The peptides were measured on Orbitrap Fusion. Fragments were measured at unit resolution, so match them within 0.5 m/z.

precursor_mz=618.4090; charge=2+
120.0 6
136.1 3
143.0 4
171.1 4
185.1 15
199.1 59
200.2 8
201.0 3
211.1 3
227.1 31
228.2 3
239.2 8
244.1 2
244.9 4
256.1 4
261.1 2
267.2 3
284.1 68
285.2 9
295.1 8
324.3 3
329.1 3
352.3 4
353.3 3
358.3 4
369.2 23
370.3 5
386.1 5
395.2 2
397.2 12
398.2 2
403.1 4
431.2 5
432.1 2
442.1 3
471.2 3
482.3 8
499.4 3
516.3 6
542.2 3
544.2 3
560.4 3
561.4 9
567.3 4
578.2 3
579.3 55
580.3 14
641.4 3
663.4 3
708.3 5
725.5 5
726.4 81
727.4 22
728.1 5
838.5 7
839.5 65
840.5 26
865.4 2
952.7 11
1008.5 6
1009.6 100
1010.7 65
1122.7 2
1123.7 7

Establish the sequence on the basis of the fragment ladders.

Since the precursor at m/z 618.4090 has charge 2+, its neutral mass is 1234.803 Da.

Reading the y ions from the C-terminus, with water plus a proton (19.018) as the start:
y? 185.1: +166.1 = an unresolved gap
y? 256.1: +71.0 = A
y? 369.2: +113.1 = L/I
y? 482.3: +113.1 = L/I
y? 579.3: +97.0 = P
y? 726.4: +147.1 = F
y? 839.5: +113.1 = L/I
y? 952.7: +113.2 = L/I
y? 1009.6: +56.9 = G
y? 1122.7: +113.1 = L/I
Subtracting the last y ion from MH+: 113.1 = L/I

b series (read from the N-terminus; start 1.007, a proton):
b2 227.1: +226.1 = maybe E + P, or L/I + L/I; order not shown
b3 284.1: +57.0 = G
b4 397.2: +113.1 = L/I

That gives LLGLLFPLLA<gap 166.1>; these steps do not settle the rest. Any L could be I.

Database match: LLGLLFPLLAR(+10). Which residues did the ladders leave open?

Gap 166.1 -> R(+10) (166.109)
The peptide's calculated mass is 1234.804 Da.

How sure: 99%
Peak annotations:
120.0,imm F
185.1,y1+
199.1,a2+
227.1,b2+
239.2,y2-NH3+
256.1,y2+
284.1,b3+
352.3,y3-NH3+
369.2,y3+
370.3,y3+ isotope
397.2,b4+
398.2,b4+ isotope
482.3,y4+
561.4,y5-H2O+
579.3,y5+
580.3,y5+ isotope
726.4,y6+
727.4,y6+ isotope
839.5,y7+
840.5,y7+ isotope
952.7,y8+
1009.6,y9+
1010.7,y9+ isotope
1122.7,y10+